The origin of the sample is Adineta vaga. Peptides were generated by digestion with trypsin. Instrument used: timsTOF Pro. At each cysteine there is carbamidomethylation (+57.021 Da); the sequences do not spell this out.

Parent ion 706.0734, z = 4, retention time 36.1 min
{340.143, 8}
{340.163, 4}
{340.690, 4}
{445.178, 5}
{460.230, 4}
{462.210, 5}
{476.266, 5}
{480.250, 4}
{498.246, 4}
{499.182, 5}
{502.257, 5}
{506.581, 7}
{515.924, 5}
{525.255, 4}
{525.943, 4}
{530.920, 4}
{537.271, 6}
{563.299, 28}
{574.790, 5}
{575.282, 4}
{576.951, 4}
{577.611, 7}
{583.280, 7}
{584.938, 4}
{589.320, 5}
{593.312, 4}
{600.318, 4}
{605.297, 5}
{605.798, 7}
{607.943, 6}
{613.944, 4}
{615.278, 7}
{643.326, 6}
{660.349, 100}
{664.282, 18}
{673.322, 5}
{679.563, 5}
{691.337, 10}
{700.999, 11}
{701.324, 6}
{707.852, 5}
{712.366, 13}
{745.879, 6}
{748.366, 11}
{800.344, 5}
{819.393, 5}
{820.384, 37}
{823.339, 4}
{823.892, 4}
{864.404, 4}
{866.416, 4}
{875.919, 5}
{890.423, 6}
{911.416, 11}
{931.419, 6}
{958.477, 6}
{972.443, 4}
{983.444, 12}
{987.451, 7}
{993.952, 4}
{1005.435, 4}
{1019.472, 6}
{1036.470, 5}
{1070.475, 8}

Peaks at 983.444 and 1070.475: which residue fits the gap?
The match is serine (S): gap 87.031, residue mass 87.032.

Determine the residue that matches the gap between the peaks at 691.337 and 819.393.
Difference 128.056, in line with glutamine (Q) (residue mass 128.059).

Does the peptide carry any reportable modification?
No reportable modification.

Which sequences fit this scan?
AHMLTHQAEKPSYPCSYCPSVMAR (almost certain, 99%)

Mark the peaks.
{"340.143": "b3", "476.266": "y4", "563.299": "y5", "643.326": "y6-NH3", "660.349": "y6", "664.282": "y11^2", "673.322": "b6-H2O", "691.337": "b6", "819.393": "b7", "820.384": "y7", "890.423": "b8", "911.416": "b16-NH3^2", "983.444": "y8", "1019.472": "b9", "1070.475": "y9"}

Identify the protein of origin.
Lipid scramblase CLPTM1L (XAT740_LOCUS23766, A0A814WKB1, Adineta ricciae), residues 300 to 323 (not unique: other genes encoding it, 6).

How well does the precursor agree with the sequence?
The theoretical m/z is 706.0724, which gives an error of +1.4 ppm.